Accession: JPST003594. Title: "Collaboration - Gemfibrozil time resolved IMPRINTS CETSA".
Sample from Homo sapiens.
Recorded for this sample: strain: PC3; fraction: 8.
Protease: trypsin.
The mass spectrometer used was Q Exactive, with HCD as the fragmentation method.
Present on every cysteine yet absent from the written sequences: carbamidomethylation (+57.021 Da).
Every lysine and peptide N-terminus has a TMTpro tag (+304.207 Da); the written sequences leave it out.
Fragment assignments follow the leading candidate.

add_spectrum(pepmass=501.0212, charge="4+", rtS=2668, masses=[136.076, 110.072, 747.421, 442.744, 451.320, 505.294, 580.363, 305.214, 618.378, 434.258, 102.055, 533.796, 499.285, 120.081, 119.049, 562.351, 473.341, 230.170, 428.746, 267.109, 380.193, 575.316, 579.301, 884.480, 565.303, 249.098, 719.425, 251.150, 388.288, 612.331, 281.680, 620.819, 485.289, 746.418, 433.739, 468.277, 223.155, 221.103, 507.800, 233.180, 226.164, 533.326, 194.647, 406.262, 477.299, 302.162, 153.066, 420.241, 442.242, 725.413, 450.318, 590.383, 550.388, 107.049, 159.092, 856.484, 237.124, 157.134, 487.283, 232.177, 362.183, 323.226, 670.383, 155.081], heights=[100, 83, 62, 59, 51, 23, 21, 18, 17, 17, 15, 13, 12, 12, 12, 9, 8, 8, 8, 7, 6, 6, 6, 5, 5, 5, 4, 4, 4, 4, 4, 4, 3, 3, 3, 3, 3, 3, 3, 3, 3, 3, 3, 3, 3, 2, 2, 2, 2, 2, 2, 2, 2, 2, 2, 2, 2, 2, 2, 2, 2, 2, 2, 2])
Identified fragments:
102.055	Imm-E
110.072	Imm-H
136.076	Imm-Y
223.155	HL-CO internal
226.164	y1(2+)
249.098	EH-H2O internal
251.150	HL internal
267.109	EH internal
281.680	y2-H2O(2+)
305.214	whole tag
362.183	LEH-H2O internal
380.193	LEH internal
406.262	a1
433.739	b5-H2O(2+)
434.258	b1
442.744	b5(2+)
451.320	y1
477.299	a2
487.283	b2-H2O
499.285	b6(2+)
505.294	b2
562.351	y2-H2O
579.301	b7(2+)
580.363	y2
590.383	a3
618.378	b3
620.819	b8-H2O(2+)
719.425	a4
725.413	y3-H2O
747.421	b4
856.484	a5
884.480	b5
Proposed peptide: EALEHLCTYEK (99%)
Mods: only the fixed ones; Elemental formula: C76[13C]14H143N17[15N]4O27S; Calculated monoisotopic mass: 2000.0534 Da; Intensity explained: 81%; Bonds covered: 9 of 10; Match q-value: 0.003; Protein: N-alpha-acetyltransferase 15, NatA auxiliary subunit (NAA15, Q9BXJ9); Protein's organism: Homo sapiens; Observed mass: 2000.056 Da